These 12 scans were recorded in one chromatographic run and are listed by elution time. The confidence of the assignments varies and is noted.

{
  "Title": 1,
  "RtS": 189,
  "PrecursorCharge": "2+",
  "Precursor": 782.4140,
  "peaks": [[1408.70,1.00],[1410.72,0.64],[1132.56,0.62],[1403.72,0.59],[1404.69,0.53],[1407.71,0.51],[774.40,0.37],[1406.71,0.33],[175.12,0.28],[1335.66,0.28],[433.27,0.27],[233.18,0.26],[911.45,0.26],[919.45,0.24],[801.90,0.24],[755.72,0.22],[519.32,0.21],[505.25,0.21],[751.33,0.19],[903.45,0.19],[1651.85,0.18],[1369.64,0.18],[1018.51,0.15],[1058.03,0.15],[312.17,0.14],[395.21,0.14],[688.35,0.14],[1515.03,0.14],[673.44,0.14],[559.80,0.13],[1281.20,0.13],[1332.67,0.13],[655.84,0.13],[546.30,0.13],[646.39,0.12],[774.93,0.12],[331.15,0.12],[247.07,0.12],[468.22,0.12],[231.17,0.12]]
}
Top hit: (tmtpro)-QNVAVNELC(cam)GR
Certainty: more likely than not, 75%
Alternative assignments: nothing close
Peaks accounted for: y1 at 175.12 | b1 at 433.27 | y4 at 505.25 | b9 at 1332.67

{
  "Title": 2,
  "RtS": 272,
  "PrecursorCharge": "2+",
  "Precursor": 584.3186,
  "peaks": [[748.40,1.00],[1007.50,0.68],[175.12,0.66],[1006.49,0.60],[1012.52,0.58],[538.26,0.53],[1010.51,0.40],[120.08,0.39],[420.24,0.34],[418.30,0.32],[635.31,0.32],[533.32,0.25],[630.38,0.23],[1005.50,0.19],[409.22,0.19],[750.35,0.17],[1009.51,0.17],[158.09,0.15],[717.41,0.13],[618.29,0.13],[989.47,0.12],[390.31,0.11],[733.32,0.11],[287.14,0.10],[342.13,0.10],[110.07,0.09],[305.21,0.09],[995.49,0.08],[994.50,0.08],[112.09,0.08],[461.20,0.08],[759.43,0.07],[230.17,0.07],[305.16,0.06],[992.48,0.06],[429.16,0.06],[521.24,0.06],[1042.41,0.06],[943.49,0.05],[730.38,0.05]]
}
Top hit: (tmtpro)-DIPSFER
Certainty: more likely than not, 75%
Alternative assignments: nothing close
Peaks accounted for: R-NH3 immonium at 112.09 | F immonium at 120.08 | y1-NH3 at 158.09 | y1 at 175.12 | y2-NH3 at 287.14 | whole tag at 305.21 | b1 at 420.24 | internal PSFE at 461.20 | b2 at 533.32 | y4 at 538.26 | y5-NH3 at 618.29 | b3 at 630.38 | y5 at 635.31 | b4 at 717.41 | y6-H2O at 730.38 | y6 at 748.40

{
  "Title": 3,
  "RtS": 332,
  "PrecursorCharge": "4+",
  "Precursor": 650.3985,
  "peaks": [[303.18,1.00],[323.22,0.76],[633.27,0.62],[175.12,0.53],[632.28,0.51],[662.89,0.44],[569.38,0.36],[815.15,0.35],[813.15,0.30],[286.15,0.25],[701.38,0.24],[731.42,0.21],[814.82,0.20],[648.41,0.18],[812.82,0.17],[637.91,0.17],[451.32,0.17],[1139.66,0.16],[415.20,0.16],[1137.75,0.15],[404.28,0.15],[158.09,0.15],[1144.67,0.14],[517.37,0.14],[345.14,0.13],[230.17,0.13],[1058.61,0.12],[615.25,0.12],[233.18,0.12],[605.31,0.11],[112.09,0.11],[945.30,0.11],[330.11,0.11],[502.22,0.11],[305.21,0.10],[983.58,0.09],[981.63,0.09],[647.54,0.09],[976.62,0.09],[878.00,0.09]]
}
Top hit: none found

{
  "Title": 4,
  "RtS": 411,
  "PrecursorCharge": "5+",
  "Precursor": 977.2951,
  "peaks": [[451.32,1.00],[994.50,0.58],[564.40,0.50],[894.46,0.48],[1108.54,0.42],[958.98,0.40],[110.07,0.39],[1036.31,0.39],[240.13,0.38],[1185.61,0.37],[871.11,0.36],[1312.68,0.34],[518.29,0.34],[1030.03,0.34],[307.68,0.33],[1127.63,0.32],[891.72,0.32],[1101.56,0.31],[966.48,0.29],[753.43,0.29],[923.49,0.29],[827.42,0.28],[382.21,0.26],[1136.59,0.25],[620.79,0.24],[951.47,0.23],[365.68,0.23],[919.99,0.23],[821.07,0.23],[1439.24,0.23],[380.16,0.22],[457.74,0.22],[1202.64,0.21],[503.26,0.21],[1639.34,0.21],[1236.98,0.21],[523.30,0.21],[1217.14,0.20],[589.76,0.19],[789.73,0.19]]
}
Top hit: not identified

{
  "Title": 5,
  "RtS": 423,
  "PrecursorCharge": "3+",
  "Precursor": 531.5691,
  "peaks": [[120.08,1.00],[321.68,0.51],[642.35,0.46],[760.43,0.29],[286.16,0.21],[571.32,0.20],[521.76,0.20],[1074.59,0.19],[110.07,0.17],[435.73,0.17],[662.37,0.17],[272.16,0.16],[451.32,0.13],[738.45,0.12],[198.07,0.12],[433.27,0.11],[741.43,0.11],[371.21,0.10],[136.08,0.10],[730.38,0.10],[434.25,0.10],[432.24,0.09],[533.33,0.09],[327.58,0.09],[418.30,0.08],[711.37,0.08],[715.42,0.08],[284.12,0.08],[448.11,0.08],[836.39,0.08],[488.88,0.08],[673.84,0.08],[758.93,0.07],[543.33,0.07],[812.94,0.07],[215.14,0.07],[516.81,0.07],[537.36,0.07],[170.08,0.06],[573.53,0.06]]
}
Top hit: no peptide assigned

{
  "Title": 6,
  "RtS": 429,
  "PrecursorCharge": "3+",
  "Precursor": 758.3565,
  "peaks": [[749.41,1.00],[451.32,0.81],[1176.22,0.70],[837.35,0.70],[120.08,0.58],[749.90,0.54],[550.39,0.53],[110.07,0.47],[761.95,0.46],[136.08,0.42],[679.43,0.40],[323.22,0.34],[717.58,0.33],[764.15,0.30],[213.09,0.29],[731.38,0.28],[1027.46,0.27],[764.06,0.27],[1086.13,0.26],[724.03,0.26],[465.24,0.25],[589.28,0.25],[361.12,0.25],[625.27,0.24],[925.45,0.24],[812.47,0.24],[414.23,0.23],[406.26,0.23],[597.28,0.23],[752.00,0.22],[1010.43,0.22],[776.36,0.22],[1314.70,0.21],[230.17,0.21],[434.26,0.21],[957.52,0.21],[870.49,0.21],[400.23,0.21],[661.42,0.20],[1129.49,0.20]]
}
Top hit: (tmtpro)-C(cam)C(cam)PDYESFC(cam)AEVK(tmtpro)
Certainty: more likely than not, 80%
Alternative assignments: nothing close
Peaks accounted for: F immonium at 120.08 | Y immonium at 136.08 | internal C(cam)AE at 361.12 | y1 at 451.32 | b1 at 465.24 | y2 at 550.39 | a2 at 597.28 | b2 at 625.27 | y3-H2O at 661.42 | y3 at 679.43 | y10^2+ at 776.36 | b4 at 837.35

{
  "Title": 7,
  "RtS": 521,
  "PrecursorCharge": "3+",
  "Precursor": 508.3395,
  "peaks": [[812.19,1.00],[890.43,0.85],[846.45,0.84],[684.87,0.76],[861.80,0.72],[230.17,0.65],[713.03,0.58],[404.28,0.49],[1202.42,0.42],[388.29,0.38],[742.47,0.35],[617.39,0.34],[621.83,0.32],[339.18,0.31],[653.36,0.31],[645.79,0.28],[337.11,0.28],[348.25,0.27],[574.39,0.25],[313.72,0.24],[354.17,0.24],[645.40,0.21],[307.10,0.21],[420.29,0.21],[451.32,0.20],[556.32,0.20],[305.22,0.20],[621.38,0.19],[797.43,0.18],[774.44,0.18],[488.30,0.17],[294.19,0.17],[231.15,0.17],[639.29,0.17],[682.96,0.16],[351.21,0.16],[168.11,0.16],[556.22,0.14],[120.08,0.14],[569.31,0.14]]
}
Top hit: no reliable match

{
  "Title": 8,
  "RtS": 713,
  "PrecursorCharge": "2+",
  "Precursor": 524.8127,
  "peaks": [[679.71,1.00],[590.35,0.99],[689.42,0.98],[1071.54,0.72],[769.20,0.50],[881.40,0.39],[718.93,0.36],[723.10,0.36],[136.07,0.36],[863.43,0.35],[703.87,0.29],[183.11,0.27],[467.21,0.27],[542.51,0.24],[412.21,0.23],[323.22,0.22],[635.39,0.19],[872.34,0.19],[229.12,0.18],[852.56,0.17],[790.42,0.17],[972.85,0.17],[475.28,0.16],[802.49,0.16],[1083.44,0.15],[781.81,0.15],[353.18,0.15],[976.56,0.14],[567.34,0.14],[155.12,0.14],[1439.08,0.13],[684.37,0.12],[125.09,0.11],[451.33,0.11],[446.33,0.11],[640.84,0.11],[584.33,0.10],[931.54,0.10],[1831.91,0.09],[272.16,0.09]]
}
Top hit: no peptide assigned

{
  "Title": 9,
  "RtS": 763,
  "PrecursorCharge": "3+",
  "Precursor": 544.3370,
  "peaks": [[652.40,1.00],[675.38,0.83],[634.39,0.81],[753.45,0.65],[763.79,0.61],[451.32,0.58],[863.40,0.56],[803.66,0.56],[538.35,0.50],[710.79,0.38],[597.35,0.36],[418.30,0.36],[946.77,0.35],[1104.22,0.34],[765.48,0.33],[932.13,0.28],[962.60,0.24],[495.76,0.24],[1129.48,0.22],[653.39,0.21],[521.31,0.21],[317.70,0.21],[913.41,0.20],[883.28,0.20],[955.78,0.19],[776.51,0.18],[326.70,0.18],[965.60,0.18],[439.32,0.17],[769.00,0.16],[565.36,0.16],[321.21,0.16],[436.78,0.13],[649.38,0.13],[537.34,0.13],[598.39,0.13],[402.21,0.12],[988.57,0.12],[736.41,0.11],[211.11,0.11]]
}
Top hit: (tmtpro)-IFSILSQSK(tmtpro)
Certainty: almost certain, 99%
Alternative assignments: nothing close
Mods: a TMTpro tag on the N-terminus and a TMTpro tag on K9 | Explained intensity: 38% | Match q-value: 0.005 | Protein match: Phospholipid-transporting ATPase ABCA1 (ABCA1, O95477) | Residues the ladder does not order: none
Peaks accounted for: b1 at 418.30 | y1 at 451.32 | y2 at 538.35 | b2 at 565.36 | b3-H2O at 634.39 | y3-NH3 at 649.38 | b3 at 652.40 | y4-NH3 at 736.41 | y4 at 753.45 | b4 at 765.48 | b6 at 965.60

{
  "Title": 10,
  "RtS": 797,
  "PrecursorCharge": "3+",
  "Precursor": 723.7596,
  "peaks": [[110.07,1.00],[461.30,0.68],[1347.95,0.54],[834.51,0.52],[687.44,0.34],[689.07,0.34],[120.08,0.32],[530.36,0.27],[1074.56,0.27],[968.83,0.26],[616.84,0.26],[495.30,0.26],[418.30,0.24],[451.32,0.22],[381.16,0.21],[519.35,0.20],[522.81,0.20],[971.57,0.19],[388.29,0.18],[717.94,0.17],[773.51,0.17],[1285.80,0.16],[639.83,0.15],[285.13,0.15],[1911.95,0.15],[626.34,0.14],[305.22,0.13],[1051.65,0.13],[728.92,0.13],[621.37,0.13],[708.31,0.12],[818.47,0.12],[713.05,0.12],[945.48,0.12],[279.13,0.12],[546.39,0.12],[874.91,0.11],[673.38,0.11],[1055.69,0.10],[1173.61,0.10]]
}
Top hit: unknown

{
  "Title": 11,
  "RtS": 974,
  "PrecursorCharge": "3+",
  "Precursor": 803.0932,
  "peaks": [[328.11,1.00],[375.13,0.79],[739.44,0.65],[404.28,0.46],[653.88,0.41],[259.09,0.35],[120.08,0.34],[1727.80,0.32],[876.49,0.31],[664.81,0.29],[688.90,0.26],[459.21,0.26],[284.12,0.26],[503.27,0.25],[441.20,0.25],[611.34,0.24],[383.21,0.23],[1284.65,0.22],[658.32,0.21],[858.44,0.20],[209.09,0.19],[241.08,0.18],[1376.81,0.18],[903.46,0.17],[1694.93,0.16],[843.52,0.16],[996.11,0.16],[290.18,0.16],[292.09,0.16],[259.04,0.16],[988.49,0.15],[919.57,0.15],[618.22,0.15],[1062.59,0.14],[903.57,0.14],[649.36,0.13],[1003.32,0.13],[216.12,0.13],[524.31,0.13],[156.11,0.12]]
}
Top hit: (ac)-SESLVVC(cam)DVAEDLVEK(tmtpro)LR
Certainty: about even, 60%
Alternative assignments: nothing close
Peaks accounted for: b2-H2O at 241.08 | b2 at 259.09 | b3-H2O at 328.11 | internal VC(cam)D at 375.13 | b4-H2O at 441.20 | b4 at 459.21 | y9^2+ at 688.90 | y9 at 1376.81

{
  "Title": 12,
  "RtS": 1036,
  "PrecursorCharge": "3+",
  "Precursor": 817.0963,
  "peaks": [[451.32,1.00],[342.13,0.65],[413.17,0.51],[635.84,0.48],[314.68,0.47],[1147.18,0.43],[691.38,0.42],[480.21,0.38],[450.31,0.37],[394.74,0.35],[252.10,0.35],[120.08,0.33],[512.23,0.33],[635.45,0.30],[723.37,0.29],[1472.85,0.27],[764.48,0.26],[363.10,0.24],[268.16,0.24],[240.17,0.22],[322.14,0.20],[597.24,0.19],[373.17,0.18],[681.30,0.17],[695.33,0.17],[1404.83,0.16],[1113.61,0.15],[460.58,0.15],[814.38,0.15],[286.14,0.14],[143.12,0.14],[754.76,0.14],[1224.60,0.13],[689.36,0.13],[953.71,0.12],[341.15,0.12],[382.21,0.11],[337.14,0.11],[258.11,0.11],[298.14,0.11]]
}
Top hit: (ac)-SDPAVNAQLDGIISDFEALK(tmtpro)
Certainty: highly likely, 85%
Alternative assignments: nothing close
Mods: acetylation on the N-terminus and a TMTpro tag on K20 | Explained intensity: 36% | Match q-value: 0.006 | Protein match: Isoform 5 of Septin-9 (SEPTIN9, Q9UHD8-5) | Residues the ladder does not order: S1-P3, N6-I13, S14-F16, A18-L19
Peaks accounted for: F immonium at 120.08 | internal PAV at 268.16 | b3 at 342.13 | internal PAVN at 382.21 | b4 at 413.17 | y1 at 451.32 | b5 at 512.23 | y3 at 635.45 | y4 at 764.48 | y7 at 1113.61

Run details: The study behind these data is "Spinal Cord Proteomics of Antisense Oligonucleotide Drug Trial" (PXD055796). This one is from Homo sapiens. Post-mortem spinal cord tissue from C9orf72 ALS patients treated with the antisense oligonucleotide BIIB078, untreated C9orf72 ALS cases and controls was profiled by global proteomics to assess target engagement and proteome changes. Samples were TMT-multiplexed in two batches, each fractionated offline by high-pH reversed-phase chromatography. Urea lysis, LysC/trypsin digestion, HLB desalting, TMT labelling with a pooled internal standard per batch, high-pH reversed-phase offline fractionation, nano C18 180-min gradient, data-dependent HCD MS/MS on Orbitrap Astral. The sample: run type: fraction series; material: spinal cord tissue; extract: high-pH reversed-phase peptide fraction; fraction: 60. Proteins were cut into peptides with trypsin. Instrument: Orbitrap Astral, HCD.